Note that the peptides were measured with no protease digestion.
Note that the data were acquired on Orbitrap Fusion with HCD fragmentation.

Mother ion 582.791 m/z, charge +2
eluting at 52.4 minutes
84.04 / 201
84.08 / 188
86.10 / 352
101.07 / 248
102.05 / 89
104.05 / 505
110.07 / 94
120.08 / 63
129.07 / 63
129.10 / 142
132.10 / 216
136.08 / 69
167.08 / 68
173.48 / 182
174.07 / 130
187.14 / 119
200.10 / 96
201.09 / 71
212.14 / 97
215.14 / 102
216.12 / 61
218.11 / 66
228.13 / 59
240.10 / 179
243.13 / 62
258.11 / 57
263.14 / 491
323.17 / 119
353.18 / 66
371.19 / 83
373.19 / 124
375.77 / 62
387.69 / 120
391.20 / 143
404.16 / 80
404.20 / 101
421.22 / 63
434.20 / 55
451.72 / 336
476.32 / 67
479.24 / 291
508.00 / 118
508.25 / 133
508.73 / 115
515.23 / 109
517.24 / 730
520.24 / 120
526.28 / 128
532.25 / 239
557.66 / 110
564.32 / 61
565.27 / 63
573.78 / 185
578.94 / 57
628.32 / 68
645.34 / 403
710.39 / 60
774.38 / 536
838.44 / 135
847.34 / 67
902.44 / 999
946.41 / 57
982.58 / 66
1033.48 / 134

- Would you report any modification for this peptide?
  Yes. Mods: oxidation on M2.

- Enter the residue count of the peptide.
  Residues: 9.

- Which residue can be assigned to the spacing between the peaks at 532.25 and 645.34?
  Gap 113.09: leucine or isoleucine (L/I), residue mass 113.08.

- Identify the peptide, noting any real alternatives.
  KM(ox)QQLEQML
Reliability: very high, 99%

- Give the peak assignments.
  immonium E-H2O 84.04, immonium K-NH3 84.08, immonium L/I 86.10, immonium Q 101.07, immonium E 102.05, immonium M 104.05, y1 132.10, b2-CH4SO 212.14, int. LE-CO 215.14, int. EQ-H2O 240.10, int. LE 243.13, int. EQ 258.11, y2 263.14, b5^2 323.17, int. QLE-H2O 353.18, int. QLE 371.19, y3-H2O 373.19, b6^2 387.69, y3 391.20, int. M(ox)QQ 404.16, b3 404.20, b7^2 451.72, b8-NH3^2 508.73, b4-NH3 515.23, b8^2 517.24, y4 520.24, b4 532.25, parent-H2O^2 573.78, b5-NH3 628.32, b5 645.34, b6-CH4SO 710.39, b6 774.38, b7-CH4SO 838.44, b7 902.44, b8 1033.48